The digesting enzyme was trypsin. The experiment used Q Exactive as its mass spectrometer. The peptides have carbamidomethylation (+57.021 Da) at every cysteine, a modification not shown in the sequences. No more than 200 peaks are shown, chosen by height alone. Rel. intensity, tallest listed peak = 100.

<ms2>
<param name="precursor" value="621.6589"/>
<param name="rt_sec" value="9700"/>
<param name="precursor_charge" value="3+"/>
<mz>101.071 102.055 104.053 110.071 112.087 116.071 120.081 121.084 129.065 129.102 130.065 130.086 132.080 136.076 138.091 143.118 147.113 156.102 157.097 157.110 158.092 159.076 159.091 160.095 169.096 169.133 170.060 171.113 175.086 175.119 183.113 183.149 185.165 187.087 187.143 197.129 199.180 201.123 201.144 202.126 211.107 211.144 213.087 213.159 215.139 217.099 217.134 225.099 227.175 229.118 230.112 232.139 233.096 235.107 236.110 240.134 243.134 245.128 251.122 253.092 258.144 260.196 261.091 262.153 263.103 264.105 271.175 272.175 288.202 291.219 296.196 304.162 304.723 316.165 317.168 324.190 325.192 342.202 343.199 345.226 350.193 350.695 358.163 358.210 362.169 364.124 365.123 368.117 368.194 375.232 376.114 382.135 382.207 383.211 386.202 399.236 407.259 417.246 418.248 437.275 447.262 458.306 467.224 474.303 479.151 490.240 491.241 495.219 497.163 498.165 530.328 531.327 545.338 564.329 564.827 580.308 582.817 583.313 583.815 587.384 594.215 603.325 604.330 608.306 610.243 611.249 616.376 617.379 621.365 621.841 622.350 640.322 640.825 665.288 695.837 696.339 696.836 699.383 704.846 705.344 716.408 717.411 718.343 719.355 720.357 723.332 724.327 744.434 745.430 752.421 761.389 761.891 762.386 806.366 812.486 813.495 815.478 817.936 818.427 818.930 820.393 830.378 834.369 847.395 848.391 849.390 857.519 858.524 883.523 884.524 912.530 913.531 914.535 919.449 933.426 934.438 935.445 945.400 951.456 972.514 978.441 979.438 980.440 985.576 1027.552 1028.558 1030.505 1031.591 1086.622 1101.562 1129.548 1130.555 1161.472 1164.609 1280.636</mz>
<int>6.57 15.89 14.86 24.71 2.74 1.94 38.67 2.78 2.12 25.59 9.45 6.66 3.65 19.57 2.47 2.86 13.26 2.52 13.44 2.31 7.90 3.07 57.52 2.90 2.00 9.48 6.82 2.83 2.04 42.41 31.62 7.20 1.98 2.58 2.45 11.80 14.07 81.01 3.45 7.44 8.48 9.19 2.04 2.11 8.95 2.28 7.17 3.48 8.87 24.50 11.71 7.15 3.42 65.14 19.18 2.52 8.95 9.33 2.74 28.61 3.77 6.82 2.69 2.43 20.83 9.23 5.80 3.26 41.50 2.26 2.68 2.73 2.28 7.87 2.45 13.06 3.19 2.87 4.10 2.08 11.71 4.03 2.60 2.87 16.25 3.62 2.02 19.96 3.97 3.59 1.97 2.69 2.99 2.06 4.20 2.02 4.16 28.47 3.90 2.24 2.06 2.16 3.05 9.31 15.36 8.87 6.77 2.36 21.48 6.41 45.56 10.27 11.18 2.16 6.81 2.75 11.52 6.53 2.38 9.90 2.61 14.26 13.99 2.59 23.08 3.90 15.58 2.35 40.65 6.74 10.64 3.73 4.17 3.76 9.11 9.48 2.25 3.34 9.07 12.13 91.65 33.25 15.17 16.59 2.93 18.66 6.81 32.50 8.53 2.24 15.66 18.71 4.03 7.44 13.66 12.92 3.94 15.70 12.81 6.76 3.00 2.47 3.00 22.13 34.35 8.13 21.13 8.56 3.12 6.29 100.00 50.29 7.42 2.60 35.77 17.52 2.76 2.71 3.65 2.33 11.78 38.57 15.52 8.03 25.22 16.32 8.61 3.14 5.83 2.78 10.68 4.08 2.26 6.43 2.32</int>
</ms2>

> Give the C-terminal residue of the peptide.
Arginine, symbol R.

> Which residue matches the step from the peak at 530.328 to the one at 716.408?
The gap is 186.080, which matches tryptophan (W), residue mass 186.079.

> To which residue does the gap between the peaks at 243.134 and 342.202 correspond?
A gap of 99.068 fits valine (V), residue mass 99.068.

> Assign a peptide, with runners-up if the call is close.
EIVLEDHDPVWLELR (confidence 99%)

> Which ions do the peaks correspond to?
102.06	a1
110.07	imm. H
112.09	imm. R-NH3
157.11	y1-H2O
158.09	y1-NH3
159.09	imm. W
160.10	imm. W isotope
175.12	y1
215.14	a2
243.13	b2
271.18	y2-NH3
288.20	y2
324.19	b3-H2O
325.19	b3-H2O isotope
342.20	b3
350.19	y5-NH3 2+
350.70	y5-NH3 2+ isotope
358.16	int LED
364.12	int EDH-H2O
368.12	int DHD
382.14	int EDH
399.24	y3-H2O
417.25	y3
418.25	y3 isotope
437.28	b4-H2O
467.22	b8-H2O 2+
495.22	int LEDH
497.16	int EDHD
498.17	int EDHD isotope
530.33	y4
531.33	y4 isotope
582.82	y9 2+
583.31	y9 2+ isotope
583.82	y9 2+ 2nd isotope
640.32	y10 2+
640.83	y10 2+ isotope
695.84	y11-H2O 2+
696.34	y11-NH3 2+
696.84	y11-NH3 2+ isotope
699.38	y5-NH3
704.85	y11 2+
705.34	y11 2+ isotope
716.41	y5
717.41	y5 isotope
761.39	y12 2+
761.89	y12 2+ isotope
762.39	y12 2+ 2nd isotope
815.48	y6
912.53	y7
913.53	y7 isotope
914.54	y7 2nd isotope
933.43	b8-H2O
1027.55	y8
1028.56	y8 isotope
1129.55	b10-H2O
1130.56	b10-H2O isotope
1164.61	y9

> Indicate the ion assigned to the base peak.
m/z 912.530 is labelled y7, which refers to the last 7 residues (PVWLELR), charge 1+.

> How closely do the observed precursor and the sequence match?
The deviation from the calculated m/z of 621.6597 is -1.4 ppm.